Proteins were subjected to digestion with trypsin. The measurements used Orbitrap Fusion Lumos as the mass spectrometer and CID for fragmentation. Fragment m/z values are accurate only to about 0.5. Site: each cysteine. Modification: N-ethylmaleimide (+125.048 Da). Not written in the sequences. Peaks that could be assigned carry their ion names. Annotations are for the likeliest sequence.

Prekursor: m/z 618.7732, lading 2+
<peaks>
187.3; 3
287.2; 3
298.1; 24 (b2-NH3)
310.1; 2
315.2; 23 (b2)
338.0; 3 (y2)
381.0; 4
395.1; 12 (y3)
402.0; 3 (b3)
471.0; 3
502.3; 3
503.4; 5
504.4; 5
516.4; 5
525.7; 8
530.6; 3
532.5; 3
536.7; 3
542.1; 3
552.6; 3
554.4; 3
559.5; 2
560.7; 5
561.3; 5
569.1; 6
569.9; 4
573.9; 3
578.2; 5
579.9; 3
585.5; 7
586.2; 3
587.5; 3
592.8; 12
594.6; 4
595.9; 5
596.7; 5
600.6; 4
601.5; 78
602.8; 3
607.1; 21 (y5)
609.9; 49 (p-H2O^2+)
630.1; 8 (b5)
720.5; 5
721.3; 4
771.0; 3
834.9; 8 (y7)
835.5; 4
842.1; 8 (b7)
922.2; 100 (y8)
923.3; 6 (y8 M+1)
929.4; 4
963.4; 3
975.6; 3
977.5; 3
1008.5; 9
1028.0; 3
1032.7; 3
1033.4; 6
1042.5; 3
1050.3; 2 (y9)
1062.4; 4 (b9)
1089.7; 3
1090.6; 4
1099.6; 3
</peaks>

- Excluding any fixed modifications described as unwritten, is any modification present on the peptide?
  None.

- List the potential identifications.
  WQSNNPDGYR
Assignment confidence: 0.99
Next best: none found

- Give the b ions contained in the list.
  b2, b3, b5, b7 and b9.

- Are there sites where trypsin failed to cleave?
  Zero missed sites.